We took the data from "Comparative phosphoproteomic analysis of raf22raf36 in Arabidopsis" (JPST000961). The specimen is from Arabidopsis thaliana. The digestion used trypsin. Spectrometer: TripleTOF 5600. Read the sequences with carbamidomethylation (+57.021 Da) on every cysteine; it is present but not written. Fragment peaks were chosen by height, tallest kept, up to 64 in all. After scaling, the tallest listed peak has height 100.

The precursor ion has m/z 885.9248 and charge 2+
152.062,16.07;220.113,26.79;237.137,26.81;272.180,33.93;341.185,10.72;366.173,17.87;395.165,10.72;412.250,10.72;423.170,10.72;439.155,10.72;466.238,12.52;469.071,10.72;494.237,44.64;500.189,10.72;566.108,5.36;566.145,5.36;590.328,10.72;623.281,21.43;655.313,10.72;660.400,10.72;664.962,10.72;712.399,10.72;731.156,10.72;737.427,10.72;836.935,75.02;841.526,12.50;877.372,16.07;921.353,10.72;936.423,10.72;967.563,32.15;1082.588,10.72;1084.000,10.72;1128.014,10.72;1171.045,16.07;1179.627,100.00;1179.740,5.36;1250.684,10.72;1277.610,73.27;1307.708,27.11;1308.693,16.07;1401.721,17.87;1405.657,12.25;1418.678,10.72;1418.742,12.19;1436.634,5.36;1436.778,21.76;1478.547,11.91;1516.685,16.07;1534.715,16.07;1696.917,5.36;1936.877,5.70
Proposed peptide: VHEGAPDTEVLLAS(+79.97)PR (confidence 95%)
Elemental formula: C73H120N21O28P | Calculated mass: 1769.8349 Da | Bonds covered: 5 of 15 | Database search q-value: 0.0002 | Neutral mass: 1769.835 Da
Peak assignments: 237.137 is b2, 366.173 is b3, 395.165 is internal HEGA, 466.238 is a5, 494.237 is b5, 590.328 is y11-H3PO4^2, 623.281 is y5, 836.935 is precursor-H3PO4^2, 936.423 is b9, 967.563 is y9-H3PO4, 1082.588 is y10-H3PO4, 1179.627 is y11-H3PO4, 1250.684 is y12-H3PO4, 1277.610 is y11, 1307.708 is y13-H3PO4, 1401.721 is b14-H3PO4, 1405.657 is y13, 1516.685 is y14-H2O, 1534.715 is y14